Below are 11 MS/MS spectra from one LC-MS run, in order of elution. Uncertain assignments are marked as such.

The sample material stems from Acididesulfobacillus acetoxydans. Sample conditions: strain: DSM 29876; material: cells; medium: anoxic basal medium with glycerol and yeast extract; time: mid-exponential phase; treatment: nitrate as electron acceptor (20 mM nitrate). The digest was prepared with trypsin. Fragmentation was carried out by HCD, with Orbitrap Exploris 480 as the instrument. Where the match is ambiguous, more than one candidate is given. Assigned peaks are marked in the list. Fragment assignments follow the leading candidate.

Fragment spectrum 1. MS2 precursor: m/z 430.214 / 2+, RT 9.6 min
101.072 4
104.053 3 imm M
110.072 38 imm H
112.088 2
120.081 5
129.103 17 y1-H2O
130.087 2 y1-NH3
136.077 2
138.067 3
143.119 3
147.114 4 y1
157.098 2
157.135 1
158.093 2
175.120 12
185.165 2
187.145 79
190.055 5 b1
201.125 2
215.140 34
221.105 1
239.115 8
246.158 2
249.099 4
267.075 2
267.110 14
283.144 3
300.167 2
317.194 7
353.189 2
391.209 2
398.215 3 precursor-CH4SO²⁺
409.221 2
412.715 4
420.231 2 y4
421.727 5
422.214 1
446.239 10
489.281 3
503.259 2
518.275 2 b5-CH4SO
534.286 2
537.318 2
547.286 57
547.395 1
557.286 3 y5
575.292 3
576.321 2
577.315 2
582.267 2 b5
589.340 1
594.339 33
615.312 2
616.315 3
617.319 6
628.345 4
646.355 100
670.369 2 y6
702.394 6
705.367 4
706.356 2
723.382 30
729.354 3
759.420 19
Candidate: (ac)-M(ox)IHAAMK
Match confidence: 90%
Chemical formula: C36H62N10O10S2; Source protein: Sulphur transport domain protein (DEACI_1008, A0A8S0Y276); Neutral mass: 858.413 Da
Another precursor seems to contribute: TLVTEAAR (2+, m/z 430.75): y1 175.120, b2 215.140, y2 246.158, y3 317.194, y4 446.239, y5 547.286, y6 646.355

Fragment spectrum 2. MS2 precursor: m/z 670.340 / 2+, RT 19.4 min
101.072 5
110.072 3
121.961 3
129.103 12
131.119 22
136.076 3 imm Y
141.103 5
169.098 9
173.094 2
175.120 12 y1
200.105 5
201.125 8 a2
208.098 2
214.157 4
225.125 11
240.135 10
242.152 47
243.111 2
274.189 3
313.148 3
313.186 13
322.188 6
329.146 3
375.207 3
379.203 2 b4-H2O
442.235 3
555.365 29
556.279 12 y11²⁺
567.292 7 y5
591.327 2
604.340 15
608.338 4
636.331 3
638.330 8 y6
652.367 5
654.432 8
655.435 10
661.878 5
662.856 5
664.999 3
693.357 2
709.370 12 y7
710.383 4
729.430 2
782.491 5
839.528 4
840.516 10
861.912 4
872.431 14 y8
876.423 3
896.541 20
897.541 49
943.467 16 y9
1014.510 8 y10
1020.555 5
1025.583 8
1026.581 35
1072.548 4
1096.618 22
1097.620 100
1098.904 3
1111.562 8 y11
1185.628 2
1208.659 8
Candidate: EVPAAYAASAAYR
Match confidence: 99%
Chemical formula: C60H90N16O19; Source protein: Competence protein A (DEACI_1541, A0A8S0W3E8); Neutral mass: 1338.665 Da
Another precursor seems to contribute: IQAEGGQVPALVR (2+, m/z 669.38): b2 242.152, y2 274.189, b3 313.186, b4 442.235, y5 555.365, y6 654.432, y7 782.491, y9 896.541, y10 1025.583, y11 1096.618

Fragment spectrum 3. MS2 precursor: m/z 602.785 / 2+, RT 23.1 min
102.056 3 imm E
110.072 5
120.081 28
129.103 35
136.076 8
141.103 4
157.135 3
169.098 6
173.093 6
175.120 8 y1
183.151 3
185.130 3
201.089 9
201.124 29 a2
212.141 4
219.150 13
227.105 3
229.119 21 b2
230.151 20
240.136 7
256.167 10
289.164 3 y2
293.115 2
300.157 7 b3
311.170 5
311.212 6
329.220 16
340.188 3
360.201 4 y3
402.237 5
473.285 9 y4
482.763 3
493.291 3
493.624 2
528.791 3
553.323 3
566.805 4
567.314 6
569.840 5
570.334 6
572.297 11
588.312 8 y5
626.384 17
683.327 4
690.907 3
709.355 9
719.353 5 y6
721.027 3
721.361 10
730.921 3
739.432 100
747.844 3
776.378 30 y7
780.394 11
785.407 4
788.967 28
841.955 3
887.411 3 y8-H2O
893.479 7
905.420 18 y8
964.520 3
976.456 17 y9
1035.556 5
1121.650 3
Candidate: DLAEGMDLANR
Match confidence: 99%
Chemical formula: C48H81N15O19S; Source protein: Histidinol dehydrogenase (hisD, A0A8S0X6C4); Neutral mass: 1203.555 Da

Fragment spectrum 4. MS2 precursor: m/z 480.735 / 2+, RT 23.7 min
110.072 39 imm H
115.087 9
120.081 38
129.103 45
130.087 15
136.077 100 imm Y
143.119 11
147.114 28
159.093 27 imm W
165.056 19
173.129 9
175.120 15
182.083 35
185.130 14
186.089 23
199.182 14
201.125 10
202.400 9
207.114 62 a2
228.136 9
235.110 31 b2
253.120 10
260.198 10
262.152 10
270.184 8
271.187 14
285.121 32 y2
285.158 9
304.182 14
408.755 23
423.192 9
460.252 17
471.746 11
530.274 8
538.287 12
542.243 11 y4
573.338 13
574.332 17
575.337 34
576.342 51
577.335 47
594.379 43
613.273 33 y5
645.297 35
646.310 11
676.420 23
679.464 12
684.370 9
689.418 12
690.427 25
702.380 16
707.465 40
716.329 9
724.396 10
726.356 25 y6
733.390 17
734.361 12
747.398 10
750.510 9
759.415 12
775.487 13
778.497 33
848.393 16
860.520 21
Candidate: AYLAAWHE
Match confidence: 95%
Chemical formula: C46H61N11O12; Source protein: Adenosylhomocysteinase (ahcY, A0A8S0W2Z2); Neutral mass: 959.455 Da

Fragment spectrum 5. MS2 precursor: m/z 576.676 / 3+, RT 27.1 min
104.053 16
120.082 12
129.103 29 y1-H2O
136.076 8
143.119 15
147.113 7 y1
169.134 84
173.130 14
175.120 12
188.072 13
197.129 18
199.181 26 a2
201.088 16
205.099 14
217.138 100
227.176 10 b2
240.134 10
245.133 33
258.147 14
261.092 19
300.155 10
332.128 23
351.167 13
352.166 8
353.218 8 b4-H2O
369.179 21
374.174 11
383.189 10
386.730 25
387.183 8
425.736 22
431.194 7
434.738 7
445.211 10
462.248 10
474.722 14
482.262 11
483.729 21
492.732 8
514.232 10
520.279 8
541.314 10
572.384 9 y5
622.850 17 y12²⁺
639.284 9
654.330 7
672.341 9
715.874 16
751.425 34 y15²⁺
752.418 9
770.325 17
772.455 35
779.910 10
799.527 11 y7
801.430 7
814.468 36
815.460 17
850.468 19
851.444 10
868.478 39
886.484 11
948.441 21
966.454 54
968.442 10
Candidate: LLSGLGDSSVQVLVGRK
Match confidence: 90%
Chemical formula: C75H134N22O24; Source protein: ParB-like nuclease domain protein (DEACI_0442, A0A8S0VVM7); Neutral mass: 1727.006 Da

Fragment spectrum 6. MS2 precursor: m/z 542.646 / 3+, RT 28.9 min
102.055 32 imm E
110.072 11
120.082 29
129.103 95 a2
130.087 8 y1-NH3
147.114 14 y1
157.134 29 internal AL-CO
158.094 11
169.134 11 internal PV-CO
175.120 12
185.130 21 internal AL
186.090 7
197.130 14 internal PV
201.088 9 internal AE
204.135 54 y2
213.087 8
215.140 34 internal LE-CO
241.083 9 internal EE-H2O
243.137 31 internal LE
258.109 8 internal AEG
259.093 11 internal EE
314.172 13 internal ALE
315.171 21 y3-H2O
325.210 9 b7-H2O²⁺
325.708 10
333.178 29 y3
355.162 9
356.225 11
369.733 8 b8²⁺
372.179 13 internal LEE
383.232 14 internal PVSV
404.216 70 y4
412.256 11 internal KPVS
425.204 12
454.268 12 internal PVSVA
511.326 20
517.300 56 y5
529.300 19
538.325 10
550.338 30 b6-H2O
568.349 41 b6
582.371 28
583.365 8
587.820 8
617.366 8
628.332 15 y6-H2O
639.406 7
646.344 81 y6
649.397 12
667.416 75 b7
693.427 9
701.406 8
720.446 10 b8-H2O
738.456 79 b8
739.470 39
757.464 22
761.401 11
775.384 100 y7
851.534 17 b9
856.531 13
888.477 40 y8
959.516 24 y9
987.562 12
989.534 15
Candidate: GVKPVSVALEEIAEGK
Match confidence: 99%
Chemical formula: C72H124N18O24; Source protein: DNA-directed RNA polymerase subunit omega (rpoZ, A0A8S0WHP3); Neutral mass: 1624.916 Da

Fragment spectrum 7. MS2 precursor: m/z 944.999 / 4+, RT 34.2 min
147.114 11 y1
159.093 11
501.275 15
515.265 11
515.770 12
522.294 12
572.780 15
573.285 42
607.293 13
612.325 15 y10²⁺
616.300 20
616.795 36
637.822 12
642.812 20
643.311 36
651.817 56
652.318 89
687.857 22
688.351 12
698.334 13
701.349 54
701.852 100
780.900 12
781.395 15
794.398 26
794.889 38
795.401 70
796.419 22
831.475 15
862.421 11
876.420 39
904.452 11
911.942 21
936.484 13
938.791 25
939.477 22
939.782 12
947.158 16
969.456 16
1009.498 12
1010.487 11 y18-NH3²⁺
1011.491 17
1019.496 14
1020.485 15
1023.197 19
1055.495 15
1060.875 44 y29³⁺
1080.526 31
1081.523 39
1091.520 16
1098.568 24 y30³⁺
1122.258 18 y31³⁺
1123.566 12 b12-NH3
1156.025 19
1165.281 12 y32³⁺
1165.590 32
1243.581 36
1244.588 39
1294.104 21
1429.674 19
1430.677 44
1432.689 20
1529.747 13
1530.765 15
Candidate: GLLEAINEVGGSYARPLYGPARPGDIRDSYLSNQK
Match confidence: 60%
Neutral mass: 3775.967 Da

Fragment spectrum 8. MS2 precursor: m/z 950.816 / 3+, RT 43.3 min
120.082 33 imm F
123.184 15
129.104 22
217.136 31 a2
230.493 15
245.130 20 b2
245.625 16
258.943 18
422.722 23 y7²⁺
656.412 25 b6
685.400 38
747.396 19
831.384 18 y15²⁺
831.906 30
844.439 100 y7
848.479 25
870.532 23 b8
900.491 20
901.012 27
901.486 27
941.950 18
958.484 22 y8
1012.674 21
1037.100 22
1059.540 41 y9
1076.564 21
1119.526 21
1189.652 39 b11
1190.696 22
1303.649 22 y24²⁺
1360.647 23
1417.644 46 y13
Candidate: MIGKLLLTGFDPFGGDETNPSWEAVR
Match confidence: 90%
Chemical formula: C129H196N32O39S; Source protein: Pyrrolidone-carboxylate peptidase (pcp, A0A8S0WKR0); Neutral mass: 2849.426 Da

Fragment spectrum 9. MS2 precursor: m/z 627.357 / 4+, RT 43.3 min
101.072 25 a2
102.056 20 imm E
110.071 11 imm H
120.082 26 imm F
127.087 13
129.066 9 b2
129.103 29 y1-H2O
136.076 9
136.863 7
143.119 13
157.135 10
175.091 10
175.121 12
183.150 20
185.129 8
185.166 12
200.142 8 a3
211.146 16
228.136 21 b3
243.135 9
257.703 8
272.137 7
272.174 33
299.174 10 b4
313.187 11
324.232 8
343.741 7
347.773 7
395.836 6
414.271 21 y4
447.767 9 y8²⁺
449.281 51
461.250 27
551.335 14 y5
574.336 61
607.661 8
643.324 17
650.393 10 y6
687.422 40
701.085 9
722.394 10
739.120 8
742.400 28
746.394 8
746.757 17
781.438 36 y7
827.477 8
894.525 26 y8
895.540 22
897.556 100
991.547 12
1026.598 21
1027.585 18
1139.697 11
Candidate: GAVANLVEKVFQENIIMVHPAVK
Match confidence: 90%
Chemical formula: C114H188N30O31S; Source protein: Electron transfer flavoprotein small subunit (DEACI_2541, A0A8S0WZA0); Neutral mass: 2505.399 Da
Another precursor seems to contribute: AMQAGLAVLEPLILQTGR (3+, m/z 627.70): y1 175.121, y4 461.250, y5 574.336, b7 643.324, y8 897.556, y9 1026.598

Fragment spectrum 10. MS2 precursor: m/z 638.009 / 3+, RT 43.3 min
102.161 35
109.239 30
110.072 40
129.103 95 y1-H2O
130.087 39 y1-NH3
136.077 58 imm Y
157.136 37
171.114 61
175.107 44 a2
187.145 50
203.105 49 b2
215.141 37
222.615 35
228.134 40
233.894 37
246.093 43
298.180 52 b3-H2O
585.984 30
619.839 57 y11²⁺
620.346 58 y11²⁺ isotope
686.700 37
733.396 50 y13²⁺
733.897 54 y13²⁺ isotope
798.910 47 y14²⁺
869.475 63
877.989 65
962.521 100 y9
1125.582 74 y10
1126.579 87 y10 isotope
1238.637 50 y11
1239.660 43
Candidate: TTLMNILYGLYRPDGGK
Match confidence: 90%
Chemical formula: C86H138N22O25S; Source protein: ABC transporter (DEACI_0589, A0A8S0W3B1); Neutral mass: 1911.005 Da

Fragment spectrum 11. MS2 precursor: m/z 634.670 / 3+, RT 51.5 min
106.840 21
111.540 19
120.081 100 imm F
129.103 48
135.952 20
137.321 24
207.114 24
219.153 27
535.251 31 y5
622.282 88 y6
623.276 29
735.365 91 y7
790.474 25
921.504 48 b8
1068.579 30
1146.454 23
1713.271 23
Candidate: TIPHIDIMFVISDSSAR
Match confidence: 90%
Chemical formula: C84H136N22O26S; Source protein: CobQ/CobB/MinD/ParA nucleotide binding domain protein (DEACI_0223, A0A8S0X144); Neutral mass: 1900.988 Da